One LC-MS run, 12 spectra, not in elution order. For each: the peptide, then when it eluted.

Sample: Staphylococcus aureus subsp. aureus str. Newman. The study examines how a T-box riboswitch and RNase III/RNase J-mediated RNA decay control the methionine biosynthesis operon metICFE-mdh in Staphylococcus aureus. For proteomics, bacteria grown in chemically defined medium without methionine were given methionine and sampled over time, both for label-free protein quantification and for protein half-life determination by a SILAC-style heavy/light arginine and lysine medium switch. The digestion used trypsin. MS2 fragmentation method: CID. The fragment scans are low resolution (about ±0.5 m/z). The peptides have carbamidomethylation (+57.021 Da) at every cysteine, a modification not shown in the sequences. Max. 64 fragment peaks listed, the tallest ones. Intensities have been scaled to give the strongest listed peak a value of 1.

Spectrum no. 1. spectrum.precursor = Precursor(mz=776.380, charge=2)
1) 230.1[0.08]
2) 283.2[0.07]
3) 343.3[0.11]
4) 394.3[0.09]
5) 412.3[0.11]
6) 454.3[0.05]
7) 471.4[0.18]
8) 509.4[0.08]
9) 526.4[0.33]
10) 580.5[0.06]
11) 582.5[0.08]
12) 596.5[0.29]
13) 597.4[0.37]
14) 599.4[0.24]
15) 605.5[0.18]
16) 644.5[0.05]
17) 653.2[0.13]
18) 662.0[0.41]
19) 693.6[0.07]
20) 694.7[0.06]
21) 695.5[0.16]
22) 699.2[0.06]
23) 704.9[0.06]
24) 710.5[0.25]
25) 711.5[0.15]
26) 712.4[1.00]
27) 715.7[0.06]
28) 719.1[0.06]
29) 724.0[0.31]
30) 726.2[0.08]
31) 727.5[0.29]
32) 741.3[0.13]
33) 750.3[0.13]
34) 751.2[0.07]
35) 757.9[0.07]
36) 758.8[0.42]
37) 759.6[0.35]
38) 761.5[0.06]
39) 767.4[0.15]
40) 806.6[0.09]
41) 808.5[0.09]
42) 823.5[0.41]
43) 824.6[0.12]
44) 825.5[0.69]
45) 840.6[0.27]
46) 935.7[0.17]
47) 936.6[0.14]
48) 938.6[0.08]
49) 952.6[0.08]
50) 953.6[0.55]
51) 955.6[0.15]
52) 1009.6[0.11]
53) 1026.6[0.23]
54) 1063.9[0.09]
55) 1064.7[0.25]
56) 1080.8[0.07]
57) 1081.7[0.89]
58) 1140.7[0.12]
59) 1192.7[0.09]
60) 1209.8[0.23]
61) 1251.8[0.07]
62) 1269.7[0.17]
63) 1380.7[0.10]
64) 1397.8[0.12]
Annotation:
712.4: y6+
1081.7: y9+
825.5: y7+
953.6: y8+
662.0: y11++
823.5: b7-NH3+
597.4: y5+
526.4: y4+
596.5: y10-H2O++
727.5: b6+
840.6: b7+
710.5: b6-NH3+
599.4: b5+
1209.8: y10+
1026.6: b9+
605.5: y10++
471.4: b4+
1269.7: b11+
695.5: y6-NH3+
767.4: parent-H2O++
955.6: b8+
711.5: b6-NH3+ 13C
1140.7: b10+
1397.8: b12+
824.6: b7-NH3+ 13C
1009.6: b9-NH3+
412.3: y3+
343.3: b3+
1380.7: b12-NH3+
1192.7: y10-NH3+
394.3: y3-H2O+
808.5: y7-NH3+
582.5: b5-NH3+
230.1: b2+
509.4: y4-NH3+
938.6: b8-NH3+
1251.8: b11-H2O+
283.2: y2+
719.1: y12++
580.5: y5-NH3+
454.3: b4-NH3+
Best hit: DNLQQQLDANEQK(+8.01) (99%)
Eluted at 56.2 min

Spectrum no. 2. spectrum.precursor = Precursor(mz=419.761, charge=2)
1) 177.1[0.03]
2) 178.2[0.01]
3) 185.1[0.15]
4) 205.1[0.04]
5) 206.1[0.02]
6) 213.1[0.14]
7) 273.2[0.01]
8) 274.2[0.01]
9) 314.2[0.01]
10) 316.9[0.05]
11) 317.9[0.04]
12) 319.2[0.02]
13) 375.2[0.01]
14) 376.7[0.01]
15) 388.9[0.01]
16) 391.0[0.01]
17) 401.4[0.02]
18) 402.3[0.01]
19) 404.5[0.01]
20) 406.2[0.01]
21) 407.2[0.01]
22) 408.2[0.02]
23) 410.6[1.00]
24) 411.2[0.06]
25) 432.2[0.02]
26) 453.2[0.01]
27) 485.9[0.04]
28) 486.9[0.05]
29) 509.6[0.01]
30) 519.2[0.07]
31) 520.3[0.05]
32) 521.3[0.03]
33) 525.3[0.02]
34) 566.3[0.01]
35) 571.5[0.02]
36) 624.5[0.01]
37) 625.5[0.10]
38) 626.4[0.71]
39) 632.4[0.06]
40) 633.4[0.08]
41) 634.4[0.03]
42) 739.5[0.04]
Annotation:
410.6: parent-H2O++
626.4: y6+
185.1: a2+
213.1: b2+
739.5: y7+
Best hit: VLTDAAIK(+8.01) (98%)
Eluted at 43.0 min

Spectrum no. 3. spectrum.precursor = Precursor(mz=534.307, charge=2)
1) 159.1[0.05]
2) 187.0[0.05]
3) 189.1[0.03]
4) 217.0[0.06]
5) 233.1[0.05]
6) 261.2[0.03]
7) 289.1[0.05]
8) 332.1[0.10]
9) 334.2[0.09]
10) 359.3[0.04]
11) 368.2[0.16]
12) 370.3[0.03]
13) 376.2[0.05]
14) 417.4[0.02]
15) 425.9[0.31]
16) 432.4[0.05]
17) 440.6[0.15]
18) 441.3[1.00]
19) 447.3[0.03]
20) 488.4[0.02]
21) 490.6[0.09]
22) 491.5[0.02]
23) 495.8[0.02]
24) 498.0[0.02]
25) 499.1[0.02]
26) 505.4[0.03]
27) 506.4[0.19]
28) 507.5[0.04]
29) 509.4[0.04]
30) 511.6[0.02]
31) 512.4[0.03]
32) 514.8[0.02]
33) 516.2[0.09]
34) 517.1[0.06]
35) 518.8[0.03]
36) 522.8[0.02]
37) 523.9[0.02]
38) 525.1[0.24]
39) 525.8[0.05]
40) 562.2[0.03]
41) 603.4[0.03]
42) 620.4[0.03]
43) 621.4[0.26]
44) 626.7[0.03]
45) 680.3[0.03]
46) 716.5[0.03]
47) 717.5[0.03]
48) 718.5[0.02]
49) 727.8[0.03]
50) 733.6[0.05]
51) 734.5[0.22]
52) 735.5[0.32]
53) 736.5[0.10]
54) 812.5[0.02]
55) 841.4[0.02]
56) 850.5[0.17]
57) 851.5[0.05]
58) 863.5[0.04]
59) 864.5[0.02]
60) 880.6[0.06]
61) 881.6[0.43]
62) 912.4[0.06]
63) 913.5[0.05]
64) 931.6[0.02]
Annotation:
441.3: y7++
881.6: y7+
621.4: y5+
734.5: y6+
506.4: y4+
334.2: b3+
490.6: y8++
159.1: a2+
913.5: b8+
187.0: b2+
507.5: y4+ 13C
863.5: y7-H2O+
562.2: b5+
717.5: y6-NH3+
603.4: y5-H2O+
370.3: y3+
716.5: y6-H2O+
447.3: b4+
812.5: b7+
718.5: y6-NH3+ 13C
488.4: y4-H2O+
Best hit: SVFIDK(+8.01)NTK(+8.01) (99%)
Eluted at 28.2 min

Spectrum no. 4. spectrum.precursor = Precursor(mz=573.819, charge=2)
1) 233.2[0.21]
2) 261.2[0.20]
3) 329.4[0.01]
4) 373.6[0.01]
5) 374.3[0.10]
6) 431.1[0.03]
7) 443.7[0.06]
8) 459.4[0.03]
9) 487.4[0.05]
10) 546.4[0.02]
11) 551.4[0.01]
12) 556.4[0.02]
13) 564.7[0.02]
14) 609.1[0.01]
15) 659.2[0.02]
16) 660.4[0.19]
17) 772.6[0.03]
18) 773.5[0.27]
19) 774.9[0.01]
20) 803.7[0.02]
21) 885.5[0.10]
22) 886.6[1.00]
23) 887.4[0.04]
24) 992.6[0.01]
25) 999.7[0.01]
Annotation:
886.6: y7+
773.5: y6+
233.2: a2+
261.2: b2+
660.4: y5+
374.3: b3+
443.7: y7++
487.4: b4+
887.4: y7+ 13C
459.4: a4+
992.6: b8+
Best hit: FILINDFEK(+8.01) (99%)
Eluted at 103.8 min

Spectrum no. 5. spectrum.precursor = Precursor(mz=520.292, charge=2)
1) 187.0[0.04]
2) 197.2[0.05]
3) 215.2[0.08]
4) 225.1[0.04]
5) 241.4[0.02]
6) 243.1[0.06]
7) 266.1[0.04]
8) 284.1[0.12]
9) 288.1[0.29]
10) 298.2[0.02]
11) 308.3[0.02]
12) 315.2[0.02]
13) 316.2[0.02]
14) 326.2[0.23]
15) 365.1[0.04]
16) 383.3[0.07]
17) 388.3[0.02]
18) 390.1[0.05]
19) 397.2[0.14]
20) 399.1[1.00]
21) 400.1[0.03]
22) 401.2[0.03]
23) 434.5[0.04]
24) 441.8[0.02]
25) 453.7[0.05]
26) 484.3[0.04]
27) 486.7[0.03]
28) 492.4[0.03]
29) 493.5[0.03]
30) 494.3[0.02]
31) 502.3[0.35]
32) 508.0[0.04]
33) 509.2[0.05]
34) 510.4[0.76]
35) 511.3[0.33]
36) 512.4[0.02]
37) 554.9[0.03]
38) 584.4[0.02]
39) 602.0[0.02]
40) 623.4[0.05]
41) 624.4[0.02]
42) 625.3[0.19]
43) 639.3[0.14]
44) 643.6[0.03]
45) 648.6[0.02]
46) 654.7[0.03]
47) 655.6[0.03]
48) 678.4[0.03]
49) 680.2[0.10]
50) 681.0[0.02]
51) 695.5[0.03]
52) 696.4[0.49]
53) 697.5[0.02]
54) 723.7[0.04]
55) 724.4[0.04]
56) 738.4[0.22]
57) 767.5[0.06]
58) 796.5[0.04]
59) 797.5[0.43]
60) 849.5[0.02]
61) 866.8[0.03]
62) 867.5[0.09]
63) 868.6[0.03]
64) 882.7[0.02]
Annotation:
399.1: y7++
510.4: y4+
696.4: y6+
797.5: y7+
502.3: a5+
326.2: b3-H2O+
738.4: b7-H2O+
625.3: b6-H2O+
639.3: y5+
397.2: y3+
284.1: y2+
867.5: b8-H2O+
215.2: a2+
243.1: b2+
225.1: b2-H2O+
266.1: y2-H2O+
678.4: y6-H2O+
868.6: b8-H2O+ 13C
316.2: a3+
697.5: y6+ 13C
Best hit: EITGELIEK(+8.01) (99%)
Eluted at 60.1 min

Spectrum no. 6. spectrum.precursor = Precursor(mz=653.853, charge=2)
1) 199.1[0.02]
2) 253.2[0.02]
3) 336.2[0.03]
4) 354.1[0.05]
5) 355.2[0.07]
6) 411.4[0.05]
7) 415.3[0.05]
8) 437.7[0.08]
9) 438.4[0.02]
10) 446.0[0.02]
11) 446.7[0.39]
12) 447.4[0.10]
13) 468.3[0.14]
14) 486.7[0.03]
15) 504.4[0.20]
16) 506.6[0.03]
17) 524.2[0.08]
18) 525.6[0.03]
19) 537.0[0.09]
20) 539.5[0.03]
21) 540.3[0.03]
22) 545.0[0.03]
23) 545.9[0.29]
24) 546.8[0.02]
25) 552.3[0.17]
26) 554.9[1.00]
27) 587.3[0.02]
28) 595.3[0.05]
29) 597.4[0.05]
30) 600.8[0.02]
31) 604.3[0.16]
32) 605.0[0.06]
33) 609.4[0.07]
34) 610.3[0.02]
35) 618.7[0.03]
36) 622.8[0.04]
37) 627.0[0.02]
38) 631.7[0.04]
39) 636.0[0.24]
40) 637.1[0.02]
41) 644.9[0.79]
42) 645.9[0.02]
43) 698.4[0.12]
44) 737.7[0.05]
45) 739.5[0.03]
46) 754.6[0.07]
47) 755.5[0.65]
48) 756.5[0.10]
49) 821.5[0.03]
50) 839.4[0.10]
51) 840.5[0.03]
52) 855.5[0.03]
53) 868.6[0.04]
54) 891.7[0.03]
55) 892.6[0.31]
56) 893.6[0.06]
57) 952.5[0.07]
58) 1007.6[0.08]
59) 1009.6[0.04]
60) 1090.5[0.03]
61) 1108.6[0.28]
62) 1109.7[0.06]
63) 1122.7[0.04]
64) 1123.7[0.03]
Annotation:
554.9: y10++
644.9: parent-H2O++
755.5: y7+
446.7: y8++
892.6: y8+
545.9: y10-H2O++
1108.6: y10+
504.4: y9++
552.3: b5+
604.3: y11++
468.3: y4+
698.4: y6+
756.5: y7+ 13C
839.4: b8+
524.2: a5+
1007.6: y9+
609.4: b6+
355.2: y3+
952.5: b9+
893.6: y8+ 13C
1109.7: y10+ 13C
597.4: y5+
415.3: b4+
1122.7: b11+
1009.6: b10+
840.5: b8+ 13C
1090.5: y10-H2O+
1123.7: b11+ 13C
199.1: b2+
610.3: b6+ 13C
Best hit: VVTDHGTEIGIR(+10.01) (99%)
Eluted at 44.9 min

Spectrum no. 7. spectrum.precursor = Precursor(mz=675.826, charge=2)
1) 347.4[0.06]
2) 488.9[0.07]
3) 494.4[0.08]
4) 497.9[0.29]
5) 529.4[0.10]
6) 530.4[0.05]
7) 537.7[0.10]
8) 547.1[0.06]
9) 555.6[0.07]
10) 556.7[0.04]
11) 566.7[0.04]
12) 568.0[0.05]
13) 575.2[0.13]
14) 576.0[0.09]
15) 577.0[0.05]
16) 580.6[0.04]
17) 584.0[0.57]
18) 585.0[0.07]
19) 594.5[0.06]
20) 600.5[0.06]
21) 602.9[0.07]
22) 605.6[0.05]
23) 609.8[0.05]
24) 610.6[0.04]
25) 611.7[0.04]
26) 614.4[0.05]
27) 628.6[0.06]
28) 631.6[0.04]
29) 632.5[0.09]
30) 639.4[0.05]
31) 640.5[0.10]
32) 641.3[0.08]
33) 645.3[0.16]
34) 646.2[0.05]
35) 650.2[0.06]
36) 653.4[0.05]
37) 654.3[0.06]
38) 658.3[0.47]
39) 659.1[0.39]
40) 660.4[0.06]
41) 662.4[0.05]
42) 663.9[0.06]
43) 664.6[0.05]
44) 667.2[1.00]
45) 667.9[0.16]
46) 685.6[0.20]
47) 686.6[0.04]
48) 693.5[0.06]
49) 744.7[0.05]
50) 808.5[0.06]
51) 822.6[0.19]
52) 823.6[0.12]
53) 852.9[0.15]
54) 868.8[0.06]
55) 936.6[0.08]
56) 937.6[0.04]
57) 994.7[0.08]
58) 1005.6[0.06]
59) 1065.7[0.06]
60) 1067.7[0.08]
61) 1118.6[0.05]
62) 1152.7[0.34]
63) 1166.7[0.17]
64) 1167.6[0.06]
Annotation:
667.2: parent-H2O++
584.0: y11++ or b12++
497.9: y9++
685.6: y6+
822.6: y7+ or b9+
1166.7: y11+ or b12+
529.4: y4+ or b6+
640.5: y12++
1067.7: b11+
936.6: b10+
994.7: y9+
628.6: y5+
686.6: y6+ 13C
Best hit: AIGDGDHGVNMVR(+10.01) (99%)
Eluted at 46.5 min

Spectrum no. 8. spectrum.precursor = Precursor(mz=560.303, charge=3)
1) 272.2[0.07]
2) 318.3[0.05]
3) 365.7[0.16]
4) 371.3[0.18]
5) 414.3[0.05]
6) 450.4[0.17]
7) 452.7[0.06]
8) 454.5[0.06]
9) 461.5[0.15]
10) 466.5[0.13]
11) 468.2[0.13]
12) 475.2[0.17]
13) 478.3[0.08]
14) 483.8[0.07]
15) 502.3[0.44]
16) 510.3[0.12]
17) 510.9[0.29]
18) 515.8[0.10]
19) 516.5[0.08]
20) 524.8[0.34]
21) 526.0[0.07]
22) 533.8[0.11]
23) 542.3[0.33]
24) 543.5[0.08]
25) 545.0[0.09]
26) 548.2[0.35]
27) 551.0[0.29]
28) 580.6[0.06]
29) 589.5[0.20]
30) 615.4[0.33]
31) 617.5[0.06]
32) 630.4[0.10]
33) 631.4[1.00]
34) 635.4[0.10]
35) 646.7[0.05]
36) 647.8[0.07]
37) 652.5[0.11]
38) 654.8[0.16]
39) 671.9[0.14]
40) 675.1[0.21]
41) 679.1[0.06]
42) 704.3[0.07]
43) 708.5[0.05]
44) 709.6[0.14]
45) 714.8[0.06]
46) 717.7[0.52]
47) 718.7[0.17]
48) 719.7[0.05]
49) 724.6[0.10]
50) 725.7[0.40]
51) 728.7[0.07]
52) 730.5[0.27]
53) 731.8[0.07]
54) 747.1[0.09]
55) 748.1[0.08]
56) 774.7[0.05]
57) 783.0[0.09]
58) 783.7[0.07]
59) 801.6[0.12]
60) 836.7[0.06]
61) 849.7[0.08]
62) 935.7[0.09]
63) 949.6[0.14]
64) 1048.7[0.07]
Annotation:
631.4: y5+
502.3: y4+
524.8: b10++
615.4: y11++
730.5: y6+
589.5: b11++
371.3: y3+
450.4: b4+
654.8: b12++
671.9: y12++
949.6: b9+
466.5: b9-H2O++
801.6: y7+
635.4: b6+
1048.7: b10+
272.2: y2+
728.7: y13++
617.5: b6-H2O+
318.3: b6++
Best hit: SK(+8.01)IIGQDQAVEMVSR(+10.01) (99%)
Eluted at 67.3 min

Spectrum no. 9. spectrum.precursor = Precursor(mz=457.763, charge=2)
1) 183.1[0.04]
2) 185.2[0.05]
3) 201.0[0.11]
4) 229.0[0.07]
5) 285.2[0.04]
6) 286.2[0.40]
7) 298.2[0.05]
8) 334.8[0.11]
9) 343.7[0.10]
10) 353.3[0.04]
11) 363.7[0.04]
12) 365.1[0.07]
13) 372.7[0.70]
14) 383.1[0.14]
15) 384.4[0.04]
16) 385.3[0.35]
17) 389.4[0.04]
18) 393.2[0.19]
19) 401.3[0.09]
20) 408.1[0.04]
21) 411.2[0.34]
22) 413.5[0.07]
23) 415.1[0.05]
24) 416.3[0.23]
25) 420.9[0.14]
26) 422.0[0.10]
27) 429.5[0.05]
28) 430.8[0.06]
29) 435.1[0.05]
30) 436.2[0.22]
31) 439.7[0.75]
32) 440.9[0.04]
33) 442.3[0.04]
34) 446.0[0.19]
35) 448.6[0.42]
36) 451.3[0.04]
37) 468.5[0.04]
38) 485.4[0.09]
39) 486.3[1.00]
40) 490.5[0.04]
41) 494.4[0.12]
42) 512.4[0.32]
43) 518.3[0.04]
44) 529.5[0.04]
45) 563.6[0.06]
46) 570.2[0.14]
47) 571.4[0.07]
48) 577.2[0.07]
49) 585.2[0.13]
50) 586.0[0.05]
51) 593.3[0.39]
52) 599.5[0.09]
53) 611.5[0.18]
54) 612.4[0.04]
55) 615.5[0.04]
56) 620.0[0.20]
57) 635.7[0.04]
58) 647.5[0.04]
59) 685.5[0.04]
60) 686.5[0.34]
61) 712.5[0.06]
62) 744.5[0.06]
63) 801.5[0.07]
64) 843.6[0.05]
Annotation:
486.3: y4+
448.6: parent-H2O++
286.2: y2+
385.3: y3+
686.5: y6+
411.2: b4-H2O+
512.4: b5-H2O+
393.2: y7++
201.0: a2+
334.8: y6-H2O++
343.7: y6++
599.5: y5+
229.0: b2+
712.5: b7-H2O+
298.2: b3-H2O+
429.5: b4+
185.2: y1+
Best hit: EVSLTVTR(+10.01) (99%)
Eluted at 48.9 min

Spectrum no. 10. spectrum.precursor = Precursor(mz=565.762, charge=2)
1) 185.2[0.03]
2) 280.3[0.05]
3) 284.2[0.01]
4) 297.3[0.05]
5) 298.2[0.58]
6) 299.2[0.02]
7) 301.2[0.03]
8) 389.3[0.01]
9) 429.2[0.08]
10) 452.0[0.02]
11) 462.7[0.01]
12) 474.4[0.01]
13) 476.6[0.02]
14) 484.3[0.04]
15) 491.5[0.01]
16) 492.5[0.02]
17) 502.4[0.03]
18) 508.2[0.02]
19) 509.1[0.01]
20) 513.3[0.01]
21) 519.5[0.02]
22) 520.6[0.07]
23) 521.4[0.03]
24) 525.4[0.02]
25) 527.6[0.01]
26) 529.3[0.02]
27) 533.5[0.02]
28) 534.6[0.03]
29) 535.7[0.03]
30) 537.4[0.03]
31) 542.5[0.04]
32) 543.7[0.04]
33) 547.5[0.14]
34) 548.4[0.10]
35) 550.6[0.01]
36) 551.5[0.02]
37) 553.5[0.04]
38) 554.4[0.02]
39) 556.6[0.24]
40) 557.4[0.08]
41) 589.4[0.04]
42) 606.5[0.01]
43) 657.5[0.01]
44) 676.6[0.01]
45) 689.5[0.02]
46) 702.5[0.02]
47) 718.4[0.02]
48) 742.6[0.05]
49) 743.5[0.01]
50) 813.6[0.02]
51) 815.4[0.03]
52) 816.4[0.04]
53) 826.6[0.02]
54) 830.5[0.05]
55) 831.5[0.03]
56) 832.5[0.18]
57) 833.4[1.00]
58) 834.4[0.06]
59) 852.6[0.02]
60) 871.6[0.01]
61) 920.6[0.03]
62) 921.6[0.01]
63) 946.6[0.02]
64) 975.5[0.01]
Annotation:
833.4: b6+
298.2: y2+
556.6: parent-H2O++
834.4: b6+ 13C
816.4: b6-NH3+
542.5: y4+
589.4: b4+
815.4: b6-H2O+
185.2: y1+
Best hit: CFR(+10.01)DEDLR(+10.01) (95%)
Eluted at 35.6 min

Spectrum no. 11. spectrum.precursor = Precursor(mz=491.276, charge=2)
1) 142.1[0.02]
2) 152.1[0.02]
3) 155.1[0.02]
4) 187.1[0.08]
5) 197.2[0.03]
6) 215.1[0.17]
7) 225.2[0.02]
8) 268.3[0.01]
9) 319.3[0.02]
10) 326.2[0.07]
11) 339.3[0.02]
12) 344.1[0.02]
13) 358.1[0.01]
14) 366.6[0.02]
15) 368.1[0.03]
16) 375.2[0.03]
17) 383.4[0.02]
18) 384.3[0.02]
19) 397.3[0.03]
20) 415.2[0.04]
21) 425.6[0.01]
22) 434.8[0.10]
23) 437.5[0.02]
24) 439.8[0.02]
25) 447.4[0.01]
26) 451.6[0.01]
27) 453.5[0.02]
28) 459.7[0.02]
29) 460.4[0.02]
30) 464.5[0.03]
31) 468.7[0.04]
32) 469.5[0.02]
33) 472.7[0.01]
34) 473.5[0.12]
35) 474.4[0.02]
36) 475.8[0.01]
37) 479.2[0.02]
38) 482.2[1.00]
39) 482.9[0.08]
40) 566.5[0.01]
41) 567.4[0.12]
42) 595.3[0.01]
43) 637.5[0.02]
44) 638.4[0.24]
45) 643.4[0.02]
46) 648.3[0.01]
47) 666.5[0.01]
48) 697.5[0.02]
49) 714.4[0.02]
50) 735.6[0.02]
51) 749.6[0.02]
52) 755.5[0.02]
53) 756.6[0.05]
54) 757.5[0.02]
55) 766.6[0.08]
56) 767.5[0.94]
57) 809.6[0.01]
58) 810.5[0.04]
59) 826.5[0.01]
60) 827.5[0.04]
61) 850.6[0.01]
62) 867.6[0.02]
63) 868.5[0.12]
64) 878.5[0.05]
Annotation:
482.2: parent-H2O++
767.5: y7+
638.4: y6+
215.1: b2+
868.5: y8+
567.4: y5+
434.8: y8++
187.1: a2+
326.2: b3-H2O+
415.2: b4+
810.5: b8-NH3+
827.5: b8+
197.2: b2-H2O+
397.3: b4-H2O+
453.5: y4+
749.6: y7-H2O+
643.4: b6+
697.5: b7-NH3+
Best hit: LTEANNALK(+8.01) (99%)
Eluted at 28.1 min

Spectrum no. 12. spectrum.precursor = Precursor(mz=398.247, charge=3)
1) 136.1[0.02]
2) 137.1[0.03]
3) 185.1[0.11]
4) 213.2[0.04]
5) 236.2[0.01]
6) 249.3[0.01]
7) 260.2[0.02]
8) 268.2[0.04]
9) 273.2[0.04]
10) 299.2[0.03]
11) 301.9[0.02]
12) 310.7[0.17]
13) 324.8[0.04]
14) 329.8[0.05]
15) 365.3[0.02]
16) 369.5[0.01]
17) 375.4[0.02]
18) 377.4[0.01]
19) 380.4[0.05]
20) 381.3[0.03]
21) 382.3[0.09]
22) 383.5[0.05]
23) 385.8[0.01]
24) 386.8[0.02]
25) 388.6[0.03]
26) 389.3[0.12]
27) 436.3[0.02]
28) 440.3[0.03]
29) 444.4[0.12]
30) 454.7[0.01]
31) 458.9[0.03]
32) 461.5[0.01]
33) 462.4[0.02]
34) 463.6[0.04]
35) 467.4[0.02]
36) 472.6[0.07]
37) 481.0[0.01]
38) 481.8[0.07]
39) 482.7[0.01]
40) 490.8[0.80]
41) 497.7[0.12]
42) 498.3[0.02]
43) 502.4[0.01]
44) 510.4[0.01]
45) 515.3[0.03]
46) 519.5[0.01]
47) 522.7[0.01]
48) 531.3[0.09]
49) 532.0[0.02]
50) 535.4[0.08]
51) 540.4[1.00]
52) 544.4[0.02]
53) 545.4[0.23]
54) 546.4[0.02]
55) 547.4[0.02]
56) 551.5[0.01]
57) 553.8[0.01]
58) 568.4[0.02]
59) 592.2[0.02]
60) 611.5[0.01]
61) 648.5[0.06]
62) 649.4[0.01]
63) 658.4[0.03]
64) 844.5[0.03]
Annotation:
540.4: y9++
490.8: y8++
545.4: y4+
389.3: b4-NH3+
185.1: a2+
531.3: y9-H2O++
382.3: y3+
535.4: b5+
648.5: b6+
329.8: y5++
324.8: b6++
213.2: b2+
658.4: y5+
844.5: y7+
137.1: y1-H2O+
136.1: imm. Y
546.4: y4+ 13C
649.4: b6+ 13C
Best hit: LVK(+8.01)GELYNIK(+8.01) (99%)
Eluted at 46.4 min